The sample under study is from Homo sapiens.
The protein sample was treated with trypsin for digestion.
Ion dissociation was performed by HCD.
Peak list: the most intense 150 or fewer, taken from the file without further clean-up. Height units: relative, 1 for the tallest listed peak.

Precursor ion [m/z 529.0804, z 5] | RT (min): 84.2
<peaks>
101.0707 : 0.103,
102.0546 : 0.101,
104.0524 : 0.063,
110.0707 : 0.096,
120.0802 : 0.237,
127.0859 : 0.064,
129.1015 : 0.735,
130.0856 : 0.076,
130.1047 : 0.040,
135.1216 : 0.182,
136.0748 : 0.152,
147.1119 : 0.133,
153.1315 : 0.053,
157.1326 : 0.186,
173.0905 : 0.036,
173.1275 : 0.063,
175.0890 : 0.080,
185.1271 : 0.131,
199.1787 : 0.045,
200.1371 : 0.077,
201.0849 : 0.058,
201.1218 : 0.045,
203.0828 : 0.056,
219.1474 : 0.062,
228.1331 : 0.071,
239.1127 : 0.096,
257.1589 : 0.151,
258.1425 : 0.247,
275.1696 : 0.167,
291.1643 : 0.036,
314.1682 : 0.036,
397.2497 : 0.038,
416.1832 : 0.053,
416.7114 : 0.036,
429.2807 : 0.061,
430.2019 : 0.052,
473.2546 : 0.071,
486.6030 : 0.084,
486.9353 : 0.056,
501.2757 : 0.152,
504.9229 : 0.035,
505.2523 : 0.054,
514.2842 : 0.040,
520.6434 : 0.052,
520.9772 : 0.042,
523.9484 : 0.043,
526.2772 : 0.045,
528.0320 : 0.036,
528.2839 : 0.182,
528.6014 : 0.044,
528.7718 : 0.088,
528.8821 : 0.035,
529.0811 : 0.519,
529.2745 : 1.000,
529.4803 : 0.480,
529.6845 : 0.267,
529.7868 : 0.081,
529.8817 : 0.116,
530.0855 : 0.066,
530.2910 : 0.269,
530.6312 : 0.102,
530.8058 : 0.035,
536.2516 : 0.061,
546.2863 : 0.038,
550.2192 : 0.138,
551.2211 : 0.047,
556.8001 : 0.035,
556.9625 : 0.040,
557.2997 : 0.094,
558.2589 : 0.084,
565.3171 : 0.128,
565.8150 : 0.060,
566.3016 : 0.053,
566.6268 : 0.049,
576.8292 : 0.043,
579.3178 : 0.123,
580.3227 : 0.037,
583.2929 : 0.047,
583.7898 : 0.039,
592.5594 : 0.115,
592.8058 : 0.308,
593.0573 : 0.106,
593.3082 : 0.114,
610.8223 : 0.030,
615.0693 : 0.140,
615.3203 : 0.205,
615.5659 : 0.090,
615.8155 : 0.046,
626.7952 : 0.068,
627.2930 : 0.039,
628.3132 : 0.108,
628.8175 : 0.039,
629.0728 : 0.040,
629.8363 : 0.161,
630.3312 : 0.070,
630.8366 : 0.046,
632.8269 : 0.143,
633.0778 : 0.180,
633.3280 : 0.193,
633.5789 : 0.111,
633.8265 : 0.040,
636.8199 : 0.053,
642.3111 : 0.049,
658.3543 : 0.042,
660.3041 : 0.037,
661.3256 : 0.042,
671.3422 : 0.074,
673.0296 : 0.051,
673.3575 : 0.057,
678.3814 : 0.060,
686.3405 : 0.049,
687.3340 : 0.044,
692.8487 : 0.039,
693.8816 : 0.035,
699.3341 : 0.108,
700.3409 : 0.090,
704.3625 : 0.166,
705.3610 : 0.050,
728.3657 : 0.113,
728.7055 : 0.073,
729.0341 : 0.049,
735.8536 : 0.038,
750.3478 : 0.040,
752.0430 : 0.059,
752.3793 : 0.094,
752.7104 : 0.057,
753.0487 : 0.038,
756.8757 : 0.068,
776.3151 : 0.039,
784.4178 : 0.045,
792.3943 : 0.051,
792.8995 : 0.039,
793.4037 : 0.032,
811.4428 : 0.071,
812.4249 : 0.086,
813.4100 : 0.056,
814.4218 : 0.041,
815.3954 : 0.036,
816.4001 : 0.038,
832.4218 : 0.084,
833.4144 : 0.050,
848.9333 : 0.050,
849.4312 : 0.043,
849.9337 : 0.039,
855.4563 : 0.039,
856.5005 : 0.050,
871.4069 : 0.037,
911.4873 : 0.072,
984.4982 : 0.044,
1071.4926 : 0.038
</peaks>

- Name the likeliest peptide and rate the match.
  - LAKERQEAEEAKEALLQASRDQK 99%

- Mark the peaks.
  - y1+, 147.1119
- y2+, 275.1696
- y5+, 633.3280
- y6+, 704.3625
- y7+, 832.4218
- y7++, 416.7114
- y8++, 473.2546
- y10++, 565.3171
- y11++, 629.8363
- y12++, 693.8816
- y13+++, 486.6030
- b2+, 185.1271
- b7+, 855.4563
- b11++, 628.3132
- b13++, 756.8757
- b13+++, 504.9229
- b14++, 792.3943
- b15++, 848.9333
- b15+++, 566.3016
- y1-H2O+, 129.1015
- y1-NH3+, 130.0856
- y2-H2O+, 257.1589
- y2-NH3+, 258.1425
- y4-H2O+, 528.2839
- y5-H2O+, 615.3203
- y6-NH3+, 687.3340
- y7-NH3+, 815.3954
- y10-NH3++, 556.8001
- a2+, 157.1326
- p^5, 529.0811
- internal EAL, 314.1682
- internal ASRD, 430.2019
- immonium Q, 101.0707
- immonium E, 102.0546
- y1-H2O+ iso1, 130.1047
- y13+++ iso1, 486.9353
- b13+++ iso1, 505.2523
- y10++ iso1, 565.8150
- b11++ iso1, 628.8175
- y6+ iso1, 705.3610
- b14++ iso1, 792.8995
- b14++ iso2, 793.4037
- y7-NH3+ iso1, 816.4001
- b15++ iso1, 849.4312
- b15++ iso2, 849.9337